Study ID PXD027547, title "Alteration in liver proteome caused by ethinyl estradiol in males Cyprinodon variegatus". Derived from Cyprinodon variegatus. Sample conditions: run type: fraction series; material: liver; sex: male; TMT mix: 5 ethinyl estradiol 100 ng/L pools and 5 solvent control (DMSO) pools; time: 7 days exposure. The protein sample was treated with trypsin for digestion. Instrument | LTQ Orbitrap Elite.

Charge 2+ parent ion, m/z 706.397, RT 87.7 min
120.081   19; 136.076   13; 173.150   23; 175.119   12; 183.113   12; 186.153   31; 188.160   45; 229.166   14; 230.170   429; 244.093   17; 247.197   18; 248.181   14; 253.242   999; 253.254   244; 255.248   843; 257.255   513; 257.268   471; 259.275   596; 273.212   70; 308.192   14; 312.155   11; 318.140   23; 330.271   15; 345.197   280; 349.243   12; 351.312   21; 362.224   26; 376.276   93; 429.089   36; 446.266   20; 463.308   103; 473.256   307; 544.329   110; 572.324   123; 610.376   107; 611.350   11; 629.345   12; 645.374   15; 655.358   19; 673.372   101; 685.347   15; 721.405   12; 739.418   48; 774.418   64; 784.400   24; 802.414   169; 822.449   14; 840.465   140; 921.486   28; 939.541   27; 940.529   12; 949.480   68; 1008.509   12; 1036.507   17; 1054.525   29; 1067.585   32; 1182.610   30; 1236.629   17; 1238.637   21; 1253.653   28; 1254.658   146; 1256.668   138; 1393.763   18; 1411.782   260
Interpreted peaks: imm(F) 120.081; tag ion 230.170; b1 345.197; y1 376.276; y2 463.308; b2 473.256; a3 544.329; b3 572.324; y3 610.376; a4 645.374; b4-H2O 655.358; b4 673.372; y4-H2O 721.405; y4 739.418; a5 774.418; b5-H2O 784.400; b5 802.414; y5-H2O 822.449; y5 840.465; a6 921.486; y6 939.541; b6 949.480; b7 1036.507; y7 1067.585; prec 1411.782
Rank 1: [TMT6plex]-DQVTEFSK[TMT6plex]
Estimated confidence: confident, 99%
Theoretical neutral mass: 1410.7760 Da | Backbone bonds with an ion: 7 of 7 | Species: Cyprinodon variegatus | Precursor neutral mass: 1410.779 Da | Residues the ladder does not order: none